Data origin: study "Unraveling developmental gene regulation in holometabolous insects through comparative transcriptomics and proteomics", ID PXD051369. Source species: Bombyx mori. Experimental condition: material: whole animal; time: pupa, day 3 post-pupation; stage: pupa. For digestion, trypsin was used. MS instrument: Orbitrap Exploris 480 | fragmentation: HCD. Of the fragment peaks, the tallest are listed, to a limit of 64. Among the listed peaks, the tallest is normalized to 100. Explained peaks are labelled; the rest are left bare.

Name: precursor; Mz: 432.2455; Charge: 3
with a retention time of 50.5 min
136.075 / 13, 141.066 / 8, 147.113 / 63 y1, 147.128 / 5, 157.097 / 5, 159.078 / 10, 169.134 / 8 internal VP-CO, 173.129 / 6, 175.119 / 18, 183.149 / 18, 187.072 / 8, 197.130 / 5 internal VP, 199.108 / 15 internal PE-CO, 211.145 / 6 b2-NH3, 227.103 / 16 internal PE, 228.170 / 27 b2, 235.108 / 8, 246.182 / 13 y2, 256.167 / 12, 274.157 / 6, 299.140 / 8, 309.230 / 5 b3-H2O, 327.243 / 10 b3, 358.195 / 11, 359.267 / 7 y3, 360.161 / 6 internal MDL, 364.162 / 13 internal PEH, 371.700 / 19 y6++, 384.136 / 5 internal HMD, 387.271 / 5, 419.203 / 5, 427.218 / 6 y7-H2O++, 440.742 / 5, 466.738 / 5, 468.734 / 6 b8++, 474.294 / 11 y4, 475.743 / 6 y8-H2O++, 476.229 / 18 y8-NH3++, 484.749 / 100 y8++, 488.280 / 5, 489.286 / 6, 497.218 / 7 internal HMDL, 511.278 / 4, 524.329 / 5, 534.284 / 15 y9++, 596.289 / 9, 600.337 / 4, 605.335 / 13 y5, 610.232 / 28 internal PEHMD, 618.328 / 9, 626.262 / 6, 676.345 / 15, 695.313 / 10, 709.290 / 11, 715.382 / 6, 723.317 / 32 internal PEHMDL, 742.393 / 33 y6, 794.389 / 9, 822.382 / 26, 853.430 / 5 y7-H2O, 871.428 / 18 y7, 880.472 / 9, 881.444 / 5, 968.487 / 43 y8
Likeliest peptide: VKVPEHMDLVK, probability 99%
Modified residues: none | Chemical formula: C58H99N15O16S | Bonds covered: 9 of 10 | Protein: Ribosomal protein S19 (RpS19, Q5UAM3) | Protein positions: 28-38 | Organism: Bombyx mori | Stretches of unproven order: V1-K2